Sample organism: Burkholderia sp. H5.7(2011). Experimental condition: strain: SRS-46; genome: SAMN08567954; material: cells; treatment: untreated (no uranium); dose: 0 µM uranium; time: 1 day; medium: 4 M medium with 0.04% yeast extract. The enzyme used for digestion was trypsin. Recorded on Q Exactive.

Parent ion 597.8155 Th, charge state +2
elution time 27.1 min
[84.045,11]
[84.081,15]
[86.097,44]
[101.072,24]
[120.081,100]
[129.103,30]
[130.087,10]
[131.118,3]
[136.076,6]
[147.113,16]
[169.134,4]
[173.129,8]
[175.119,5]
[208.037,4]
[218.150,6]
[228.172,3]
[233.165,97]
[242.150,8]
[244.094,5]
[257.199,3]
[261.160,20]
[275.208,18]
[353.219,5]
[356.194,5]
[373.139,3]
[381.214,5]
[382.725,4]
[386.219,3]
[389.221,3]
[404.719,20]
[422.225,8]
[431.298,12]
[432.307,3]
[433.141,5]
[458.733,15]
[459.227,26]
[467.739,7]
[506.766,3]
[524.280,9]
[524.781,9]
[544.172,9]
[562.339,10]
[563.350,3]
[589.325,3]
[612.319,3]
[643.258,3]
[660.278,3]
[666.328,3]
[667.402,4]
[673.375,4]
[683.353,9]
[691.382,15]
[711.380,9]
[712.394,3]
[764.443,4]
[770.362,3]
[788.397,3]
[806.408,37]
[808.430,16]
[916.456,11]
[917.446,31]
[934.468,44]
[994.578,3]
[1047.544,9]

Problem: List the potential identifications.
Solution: FLQDEMGVKK
Confidence: almost certain

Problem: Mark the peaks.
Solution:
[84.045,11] imm(E-H2O)
[84.081,15] imm(K-NH3)
[86.097,44] imm(L/I)
[101.072,24] imm(Q)
[120.081,100] imm(F)
[129.103,30] y1-H2O
[130.087,10] y1-NH3
[131.118,3] ?
[136.076,6] ?
[147.113,16] y1
[169.134,4] ?
[173.129,8] ?
[175.119,5] ?
[208.037,4] ?
[218.150,6] ?
[228.172,3] VK internal
[233.165,97] a2
[242.150,8] LQ internal
[244.094,5] QD internal
[257.199,3] y2-H2O
[261.160,20] b2
[275.208,18] y2
[353.219,5] ?
[356.194,5] ?
[373.139,3] QDE internal
[381.214,5] ?
[382.725,4] ?
[386.219,3] ?
[389.221,3] b3
[404.719,20] ?
[422.225,8] ?
[431.298,12] y4
[432.307,3] ?
[433.141,5] DEMG internal
[458.733,15] y8-H2O++
[459.227,26] y8-NH3++
[467.739,7] y8++
[506.766,3] ?
[524.280,9] y9++
[524.781,9] y9++ 13C
[544.172,9] ?
[562.339,10] y5
[563.350,3] ?
[589.325,3] ?
[612.319,3] ?
[643.258,3] ?
[660.278,3] ?
[666.328,3] ?
[667.402,4] ?
[673.375,4] y6-H2O
[683.353,9] ?
[691.382,15] y6
[711.380,9] ?
[712.394,3] ?
[764.443,4] ?
[770.362,3] ?
[788.397,3] y7-H2O
[806.408,37] y7
[808.430,16] ?
[916.456,11] y8-H2O
[917.446,31] y8-NH3
[934.468,44] y8
[994.578,3] ?
[1047.544,9] y9

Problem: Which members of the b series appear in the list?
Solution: b2 and b3.